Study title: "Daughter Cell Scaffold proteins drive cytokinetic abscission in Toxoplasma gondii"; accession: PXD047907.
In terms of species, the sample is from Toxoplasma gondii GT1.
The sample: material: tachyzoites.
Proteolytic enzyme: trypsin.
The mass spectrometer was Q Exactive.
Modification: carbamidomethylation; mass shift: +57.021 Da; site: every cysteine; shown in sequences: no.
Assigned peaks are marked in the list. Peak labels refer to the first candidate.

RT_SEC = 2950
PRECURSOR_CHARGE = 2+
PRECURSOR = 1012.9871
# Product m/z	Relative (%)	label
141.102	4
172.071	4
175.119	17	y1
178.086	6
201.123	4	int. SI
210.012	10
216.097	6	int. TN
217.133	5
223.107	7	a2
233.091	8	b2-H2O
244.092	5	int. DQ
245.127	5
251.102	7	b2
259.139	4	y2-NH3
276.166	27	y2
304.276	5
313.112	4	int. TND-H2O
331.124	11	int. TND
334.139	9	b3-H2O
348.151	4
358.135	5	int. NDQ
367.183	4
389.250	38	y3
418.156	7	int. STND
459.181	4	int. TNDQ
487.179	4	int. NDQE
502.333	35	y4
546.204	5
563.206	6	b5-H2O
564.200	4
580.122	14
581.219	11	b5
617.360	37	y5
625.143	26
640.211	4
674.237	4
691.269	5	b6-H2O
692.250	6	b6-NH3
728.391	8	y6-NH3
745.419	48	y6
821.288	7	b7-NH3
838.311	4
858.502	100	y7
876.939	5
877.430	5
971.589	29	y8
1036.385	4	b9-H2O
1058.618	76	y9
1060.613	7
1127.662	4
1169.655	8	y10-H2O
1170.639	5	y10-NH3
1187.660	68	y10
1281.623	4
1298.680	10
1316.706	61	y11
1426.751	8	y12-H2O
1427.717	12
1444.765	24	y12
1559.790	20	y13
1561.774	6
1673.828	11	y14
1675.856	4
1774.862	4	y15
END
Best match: YSTNDQEESILQDIITR
Estimated confidence: 99%
Modified residues: none | Formula: C85H137N23O34 | Theoretical neutral mass: 2023.9698 Da | Explained intensity: 82% | Bonds covered: 15 of 16 | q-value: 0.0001 | Observed mass: 2023.960 Da | Stretches of unproven order: Y1-S2